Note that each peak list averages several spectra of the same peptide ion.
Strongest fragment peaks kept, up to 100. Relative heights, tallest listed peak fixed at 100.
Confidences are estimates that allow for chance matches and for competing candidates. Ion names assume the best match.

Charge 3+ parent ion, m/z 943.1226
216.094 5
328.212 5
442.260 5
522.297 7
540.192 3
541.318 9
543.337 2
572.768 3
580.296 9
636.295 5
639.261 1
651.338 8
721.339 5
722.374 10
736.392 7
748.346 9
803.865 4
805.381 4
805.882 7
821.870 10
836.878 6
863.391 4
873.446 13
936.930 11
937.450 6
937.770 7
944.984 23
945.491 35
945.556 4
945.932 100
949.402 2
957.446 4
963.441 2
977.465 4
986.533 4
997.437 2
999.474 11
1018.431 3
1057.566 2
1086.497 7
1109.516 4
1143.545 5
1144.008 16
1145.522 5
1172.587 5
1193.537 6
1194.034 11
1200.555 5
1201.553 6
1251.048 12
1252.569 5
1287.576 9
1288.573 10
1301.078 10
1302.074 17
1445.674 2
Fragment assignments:
- 522.297: y4
- 651.338: y5
- 722.374: y6
- 999.474: y9
- 1086.497: y10
- 1143.545: y11
- 1200.555: y12
- 1287.576: y13
- 803.865: y16(2+)
- 957.446: y19(2+)
- 1144.008: y22(2+)
- 1193.537: y23(2+)
- 1301.078: y25(2+)
- 328.212: b3
- 442.260: b4
- 541.318: b5
- 721.339: b13(2+)
- 805.381: b15-H2O(2+)
- 805.882: b15-NH3(2+)
- 963.441: b20-NH3(2+)
- 937.450: prec-NH3(3+)
- 937.770: prec-NH3(3+)+i
- 1194.034: y23(2+)+i
- 1201.553: y12+i
- 1288.573: y13+i
Peptide: LLTNVDEEGHLYGVSGGSGGYAETVFR
Probability: 99%
Close rivals: none
Chemical formula: C124H187N33O43

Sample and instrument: The biological material was derived from Zea mays. Dissociation method: CID.